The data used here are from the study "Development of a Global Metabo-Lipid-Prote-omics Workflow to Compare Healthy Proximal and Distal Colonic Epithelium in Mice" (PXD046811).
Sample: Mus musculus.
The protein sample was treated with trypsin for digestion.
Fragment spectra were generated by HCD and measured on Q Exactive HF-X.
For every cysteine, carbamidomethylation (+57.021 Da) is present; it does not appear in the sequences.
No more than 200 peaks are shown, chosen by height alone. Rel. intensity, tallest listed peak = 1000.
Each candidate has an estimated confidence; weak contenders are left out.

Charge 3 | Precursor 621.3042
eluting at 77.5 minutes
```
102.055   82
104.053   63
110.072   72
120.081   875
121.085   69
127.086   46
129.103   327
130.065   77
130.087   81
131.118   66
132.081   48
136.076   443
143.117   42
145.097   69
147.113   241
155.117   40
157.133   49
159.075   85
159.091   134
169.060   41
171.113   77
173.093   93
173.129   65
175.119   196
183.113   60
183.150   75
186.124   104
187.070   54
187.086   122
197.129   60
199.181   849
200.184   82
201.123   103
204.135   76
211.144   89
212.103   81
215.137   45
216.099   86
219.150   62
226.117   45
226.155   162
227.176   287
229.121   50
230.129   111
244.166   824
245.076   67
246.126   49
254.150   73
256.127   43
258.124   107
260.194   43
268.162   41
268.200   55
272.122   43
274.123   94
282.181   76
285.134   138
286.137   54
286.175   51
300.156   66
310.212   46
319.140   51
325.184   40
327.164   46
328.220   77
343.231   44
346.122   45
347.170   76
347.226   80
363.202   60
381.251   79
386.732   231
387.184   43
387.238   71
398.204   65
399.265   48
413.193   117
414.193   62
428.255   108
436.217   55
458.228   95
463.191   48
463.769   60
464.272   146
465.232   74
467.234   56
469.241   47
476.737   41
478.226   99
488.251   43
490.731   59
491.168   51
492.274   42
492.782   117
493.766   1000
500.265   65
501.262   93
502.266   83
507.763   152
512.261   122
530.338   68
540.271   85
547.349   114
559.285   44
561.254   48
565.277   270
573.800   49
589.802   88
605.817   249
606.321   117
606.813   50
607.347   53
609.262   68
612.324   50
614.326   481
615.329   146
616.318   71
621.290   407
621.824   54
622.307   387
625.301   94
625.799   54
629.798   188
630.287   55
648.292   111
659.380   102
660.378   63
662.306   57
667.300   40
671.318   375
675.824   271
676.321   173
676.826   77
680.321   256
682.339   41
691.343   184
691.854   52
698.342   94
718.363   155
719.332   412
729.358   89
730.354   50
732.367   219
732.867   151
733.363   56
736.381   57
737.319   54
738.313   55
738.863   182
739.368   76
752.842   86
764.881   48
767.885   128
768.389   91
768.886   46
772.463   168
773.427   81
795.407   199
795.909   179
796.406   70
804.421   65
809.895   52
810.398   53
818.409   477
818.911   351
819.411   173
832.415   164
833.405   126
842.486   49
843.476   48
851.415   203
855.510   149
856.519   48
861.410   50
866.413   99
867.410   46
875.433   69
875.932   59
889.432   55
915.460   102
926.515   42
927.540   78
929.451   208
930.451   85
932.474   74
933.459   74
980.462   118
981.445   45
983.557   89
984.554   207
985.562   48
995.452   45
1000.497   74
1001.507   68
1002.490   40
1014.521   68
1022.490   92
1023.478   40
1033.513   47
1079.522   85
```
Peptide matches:
* EGFFGNPLAPNPADKCK: fairly confident
Modified residues: only the fixed ones
Chemical formula: C83H124N22O25S
Calculated monoisotopic mass: 1860.8829 Da
Precursor mass error: +4.2 ppm
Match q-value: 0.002
Order not shown by the fragments: E1-G2, G5-N6, P7-L8, P12-C16
Marked peaks: 147.113 (y1) | 718.363 (y6) | 832.415 (y7) | 929.451 (y8) | 465.232 (y8(2+)) | 1000.497 (y9) | 605.817 (y11(2+)) | 691.343 (y13(2+)) | 764.881 (y14(2+)) | 559.285 (y15(3+)) | 187.070 (b2) | 933.459 (b9) | 129.103 (y1-H2O) | 130.087 (y1-NH3) | 682.339 (y13-H2O(2+)) | 169.060 (b2-H2O) | 463.191 (b4-H2O) | 102.055 (a1) | 159.075 (a2) | 120.081 (imm F) | 121.085 (imm F 13C) | 606.321 (y11(2+) 13C) | 930.451 (y8 13C) | 1001.507 (y9 13C)